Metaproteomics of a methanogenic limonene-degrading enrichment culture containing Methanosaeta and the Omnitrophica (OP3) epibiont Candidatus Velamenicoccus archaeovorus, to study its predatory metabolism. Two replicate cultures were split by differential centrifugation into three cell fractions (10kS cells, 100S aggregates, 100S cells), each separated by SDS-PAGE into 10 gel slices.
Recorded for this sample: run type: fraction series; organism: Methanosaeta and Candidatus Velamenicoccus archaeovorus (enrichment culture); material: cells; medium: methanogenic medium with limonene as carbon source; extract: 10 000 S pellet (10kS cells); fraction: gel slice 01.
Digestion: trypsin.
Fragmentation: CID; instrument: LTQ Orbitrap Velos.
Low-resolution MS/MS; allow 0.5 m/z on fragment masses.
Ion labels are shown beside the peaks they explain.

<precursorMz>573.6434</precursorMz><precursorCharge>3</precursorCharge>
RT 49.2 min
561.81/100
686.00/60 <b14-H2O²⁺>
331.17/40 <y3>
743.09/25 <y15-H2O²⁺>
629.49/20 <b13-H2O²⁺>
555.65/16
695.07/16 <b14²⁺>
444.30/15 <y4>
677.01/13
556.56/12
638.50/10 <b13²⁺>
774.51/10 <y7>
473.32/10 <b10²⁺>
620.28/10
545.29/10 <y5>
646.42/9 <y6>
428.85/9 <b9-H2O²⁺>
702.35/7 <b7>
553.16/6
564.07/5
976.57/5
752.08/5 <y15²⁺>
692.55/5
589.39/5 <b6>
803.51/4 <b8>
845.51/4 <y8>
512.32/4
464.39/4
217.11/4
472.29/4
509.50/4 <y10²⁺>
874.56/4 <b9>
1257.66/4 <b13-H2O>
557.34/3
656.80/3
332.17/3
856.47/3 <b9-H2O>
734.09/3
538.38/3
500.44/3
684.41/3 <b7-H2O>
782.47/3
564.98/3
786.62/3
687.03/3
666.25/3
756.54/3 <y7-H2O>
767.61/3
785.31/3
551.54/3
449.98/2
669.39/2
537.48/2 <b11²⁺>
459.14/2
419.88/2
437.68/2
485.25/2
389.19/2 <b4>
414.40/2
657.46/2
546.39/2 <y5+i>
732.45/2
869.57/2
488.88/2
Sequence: SETASILTAAQTTIPSK
Est. probability: 99%
Formula: C73H127N19O28
Calculated mass: 1717.9098 Da
Precursor mass error: -0.8 ppm
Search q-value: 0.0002
Residues the ladder does not order: S1-E2, T3-A4, S5-I6, P15-K17